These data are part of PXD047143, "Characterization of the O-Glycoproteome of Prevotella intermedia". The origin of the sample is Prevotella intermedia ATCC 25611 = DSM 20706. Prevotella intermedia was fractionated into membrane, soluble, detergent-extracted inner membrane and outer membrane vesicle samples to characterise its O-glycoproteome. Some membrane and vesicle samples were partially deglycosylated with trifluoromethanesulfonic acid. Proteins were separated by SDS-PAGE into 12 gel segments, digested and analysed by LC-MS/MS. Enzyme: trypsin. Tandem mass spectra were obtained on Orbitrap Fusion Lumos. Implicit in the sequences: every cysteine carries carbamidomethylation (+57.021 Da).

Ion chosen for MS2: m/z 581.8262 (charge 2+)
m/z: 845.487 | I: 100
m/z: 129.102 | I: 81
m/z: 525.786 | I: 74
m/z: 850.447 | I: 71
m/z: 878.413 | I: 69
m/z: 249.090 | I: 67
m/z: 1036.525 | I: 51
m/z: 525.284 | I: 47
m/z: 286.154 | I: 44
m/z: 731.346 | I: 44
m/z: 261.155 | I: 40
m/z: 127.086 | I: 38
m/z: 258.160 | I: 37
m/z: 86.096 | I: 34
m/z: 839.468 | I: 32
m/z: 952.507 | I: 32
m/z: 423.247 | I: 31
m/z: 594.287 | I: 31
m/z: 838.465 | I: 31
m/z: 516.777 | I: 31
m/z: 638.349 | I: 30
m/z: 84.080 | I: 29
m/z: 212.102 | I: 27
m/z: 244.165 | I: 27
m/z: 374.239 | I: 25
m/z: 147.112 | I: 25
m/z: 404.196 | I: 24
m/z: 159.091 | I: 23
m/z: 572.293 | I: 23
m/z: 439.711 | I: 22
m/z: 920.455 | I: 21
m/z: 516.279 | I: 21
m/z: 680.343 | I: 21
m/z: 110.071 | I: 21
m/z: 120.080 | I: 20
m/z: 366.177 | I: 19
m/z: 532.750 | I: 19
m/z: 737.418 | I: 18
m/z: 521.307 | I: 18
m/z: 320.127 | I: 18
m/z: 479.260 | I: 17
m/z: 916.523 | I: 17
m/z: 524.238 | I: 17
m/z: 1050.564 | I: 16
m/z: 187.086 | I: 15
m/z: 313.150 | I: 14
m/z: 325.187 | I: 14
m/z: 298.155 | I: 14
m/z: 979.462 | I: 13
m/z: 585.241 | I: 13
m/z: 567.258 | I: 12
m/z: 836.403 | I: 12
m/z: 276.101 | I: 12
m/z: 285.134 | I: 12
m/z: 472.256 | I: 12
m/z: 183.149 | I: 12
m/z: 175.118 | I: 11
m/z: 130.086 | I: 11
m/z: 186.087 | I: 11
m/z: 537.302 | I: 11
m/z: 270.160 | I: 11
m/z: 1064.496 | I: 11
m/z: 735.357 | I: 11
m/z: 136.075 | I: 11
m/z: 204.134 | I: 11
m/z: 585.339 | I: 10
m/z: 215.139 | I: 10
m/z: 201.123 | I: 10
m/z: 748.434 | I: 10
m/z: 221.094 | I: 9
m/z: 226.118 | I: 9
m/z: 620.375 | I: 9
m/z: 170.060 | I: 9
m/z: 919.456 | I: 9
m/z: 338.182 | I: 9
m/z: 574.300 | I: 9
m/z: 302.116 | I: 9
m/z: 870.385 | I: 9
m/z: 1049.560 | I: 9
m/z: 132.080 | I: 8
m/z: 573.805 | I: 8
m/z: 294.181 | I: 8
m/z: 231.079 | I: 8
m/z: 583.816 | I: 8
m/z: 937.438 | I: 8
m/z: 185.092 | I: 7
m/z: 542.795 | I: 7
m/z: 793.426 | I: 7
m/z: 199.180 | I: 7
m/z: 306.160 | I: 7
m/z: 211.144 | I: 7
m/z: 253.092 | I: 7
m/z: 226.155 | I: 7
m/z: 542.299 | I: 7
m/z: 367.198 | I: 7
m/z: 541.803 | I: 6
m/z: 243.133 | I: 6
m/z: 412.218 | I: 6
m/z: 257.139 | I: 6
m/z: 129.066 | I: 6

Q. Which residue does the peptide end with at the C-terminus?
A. K (lysine).

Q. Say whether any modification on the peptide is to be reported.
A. No.

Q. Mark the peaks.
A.
- imm K-NH3, 84.080
- imm L/I, 86.096
- y1-H2O, 129.102
- y1-NH3, 130.086
- imm Y, 136.075
- y1, 147.112
- a2, 183.149
- y2, 204.134
- b2, 211.144
- y3, 261.155
- internal PNT, 313.150
- b3, 325.187
- y4, 374.239
- internal PNTV, 412.218
- y10-H2O²⁺, 516.279
- y10²⁺, 525.284
- y5, 537.302
- y6, 638.349
- y7, 737.418
- y8, 838.465
- y8 iso1, 839.468
- y9, 952.507
- y10, 1049.560

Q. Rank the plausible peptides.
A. IPNTVTYIGGK, near certain, 99%
Further peaks fit a co-eluting peptide: VWFHDANFK, 2+, precursor 582.28. Ions: b2 286.154, y2 294.181, y4 479.260, y5 594.287, y6 731.346, b7 870.385, y7 878.413, y8 1064.496